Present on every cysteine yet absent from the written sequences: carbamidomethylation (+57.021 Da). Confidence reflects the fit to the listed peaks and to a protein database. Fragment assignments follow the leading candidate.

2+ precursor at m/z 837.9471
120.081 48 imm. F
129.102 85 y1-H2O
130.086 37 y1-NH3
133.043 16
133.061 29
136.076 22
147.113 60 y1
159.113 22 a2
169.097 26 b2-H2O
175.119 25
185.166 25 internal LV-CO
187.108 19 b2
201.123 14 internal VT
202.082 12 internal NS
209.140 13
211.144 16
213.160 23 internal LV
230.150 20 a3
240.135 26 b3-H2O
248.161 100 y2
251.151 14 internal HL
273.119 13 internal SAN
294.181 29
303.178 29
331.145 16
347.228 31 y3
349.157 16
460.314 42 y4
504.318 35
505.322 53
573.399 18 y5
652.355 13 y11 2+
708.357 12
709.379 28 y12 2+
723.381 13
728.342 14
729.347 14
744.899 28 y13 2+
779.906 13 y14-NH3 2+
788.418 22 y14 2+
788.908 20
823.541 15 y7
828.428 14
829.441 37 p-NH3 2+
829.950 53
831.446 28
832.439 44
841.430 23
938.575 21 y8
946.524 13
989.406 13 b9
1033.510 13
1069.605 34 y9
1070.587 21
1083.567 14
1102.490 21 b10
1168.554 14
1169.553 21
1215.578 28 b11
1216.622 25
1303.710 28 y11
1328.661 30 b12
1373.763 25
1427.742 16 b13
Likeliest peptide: VSANSFMDHLILVTK 0.99
Molecular formula: C75H123N19O22S
From protein: L antigen family member 3 (NEMVEDRAFT_v1g159738, A7RKC2)
Observed mass: 1673.880 Da
Order taken from the database: S5-F6

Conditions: Species of origin: Nematostella vectensis. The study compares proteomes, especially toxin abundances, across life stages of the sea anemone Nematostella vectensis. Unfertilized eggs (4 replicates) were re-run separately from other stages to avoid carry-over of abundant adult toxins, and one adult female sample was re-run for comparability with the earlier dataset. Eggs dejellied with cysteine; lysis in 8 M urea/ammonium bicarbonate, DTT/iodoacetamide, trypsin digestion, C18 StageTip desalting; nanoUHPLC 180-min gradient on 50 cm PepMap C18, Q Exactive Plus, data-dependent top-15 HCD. Proteins were cut into peptides with trypsin. These are HCD spectra.